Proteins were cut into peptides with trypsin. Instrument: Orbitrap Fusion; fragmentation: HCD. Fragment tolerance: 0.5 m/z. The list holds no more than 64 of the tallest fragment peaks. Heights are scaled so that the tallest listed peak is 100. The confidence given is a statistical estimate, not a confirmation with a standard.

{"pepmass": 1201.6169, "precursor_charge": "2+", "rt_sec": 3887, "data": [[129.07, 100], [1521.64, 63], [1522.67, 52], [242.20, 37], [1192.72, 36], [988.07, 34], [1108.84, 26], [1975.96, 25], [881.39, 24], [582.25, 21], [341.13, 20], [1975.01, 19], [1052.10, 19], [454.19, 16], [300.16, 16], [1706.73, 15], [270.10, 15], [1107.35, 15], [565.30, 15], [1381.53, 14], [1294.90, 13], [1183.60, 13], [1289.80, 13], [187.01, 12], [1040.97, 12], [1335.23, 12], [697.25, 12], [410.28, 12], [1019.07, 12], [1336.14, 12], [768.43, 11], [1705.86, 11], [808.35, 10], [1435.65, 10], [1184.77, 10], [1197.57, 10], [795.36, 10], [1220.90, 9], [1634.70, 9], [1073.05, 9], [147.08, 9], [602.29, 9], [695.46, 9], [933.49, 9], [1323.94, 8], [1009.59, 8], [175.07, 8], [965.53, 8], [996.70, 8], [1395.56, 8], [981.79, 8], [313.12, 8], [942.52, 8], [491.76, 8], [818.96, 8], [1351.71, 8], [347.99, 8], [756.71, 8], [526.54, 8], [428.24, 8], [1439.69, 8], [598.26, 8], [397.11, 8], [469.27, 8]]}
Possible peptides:
1) GELKPGDALPTESALQTEFGVSR [0.99]
Mods: none; Elemental formula: C104H168N28O37; Error: +2.8 ppm; Share of listed intensity explained: 45%; Cleavages seen: 11 of 22
Assigned peaks: 1521.64 y14, 1522.67 y14 13C, 1192.72 parent-H2O²⁺, 988.07 y19²⁺, 1108.84 y21²⁺, 1975.96 y19 13C, 881.39 b9, 582.25 b6, 1975.01 y19, 1052.10 y20²⁺, 300.16 b3, 565.30 y5, 187.01 b2, 697.25 b7, 410.28 b4-H2O, 768.43 b8, 1705.86 y16, 795.36 y7, 1634.70 y15, 175.07 y1, 428.24 b4, 598.26 y11²⁺